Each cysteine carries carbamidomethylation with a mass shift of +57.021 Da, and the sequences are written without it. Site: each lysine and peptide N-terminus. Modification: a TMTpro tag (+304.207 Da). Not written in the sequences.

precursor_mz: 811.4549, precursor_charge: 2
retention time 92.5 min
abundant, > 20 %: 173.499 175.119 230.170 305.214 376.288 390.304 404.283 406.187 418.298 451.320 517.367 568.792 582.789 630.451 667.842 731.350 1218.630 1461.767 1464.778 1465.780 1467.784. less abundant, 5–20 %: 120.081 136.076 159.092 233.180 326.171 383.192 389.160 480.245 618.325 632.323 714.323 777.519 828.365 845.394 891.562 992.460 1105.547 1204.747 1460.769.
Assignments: 406.187 -> y3+, 404.283 -> b1+, 305.214 -> whole tag, 175.119 -> y1+, 517.367 -> b2+, 630.451 -> b3+, 376.288 -> a1+, 1218.630 -> y10+, 731.350 -> y6+, 891.562 -> b5+, 120.081 -> imm. F, 326.171 -> int. PLD, 777.519 -> b4+, 1105.547 -> y9+, 992.460 -> y8+, 714.323 -> y6-NH3+, 828.365 -> y7-NH3+, 389.160 -> y3-NH3+, 845.394 -> y7+
Proposed sequence: VILFNPLDACR
Probability correct: 0.99
Mods: only the fixed ones
Molecular formula: C67[13C]7H121N17[15N]2O19S
Precursor error: -1.8 ppm
Intensity explained: 47%
Cleavages seen: 7 of 10
Source protein: Stonin-2 (Ston2, D4AB66)
Residues: 658-668
Measured neutral mass: 1620.895 Da

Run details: The sample was obtained from Rattus norvegicus. Experimental condition: material: whole brain. The sample was digested using trypsin. Recorded with HCD fragmentation (instrument: Orbitrap Fusion).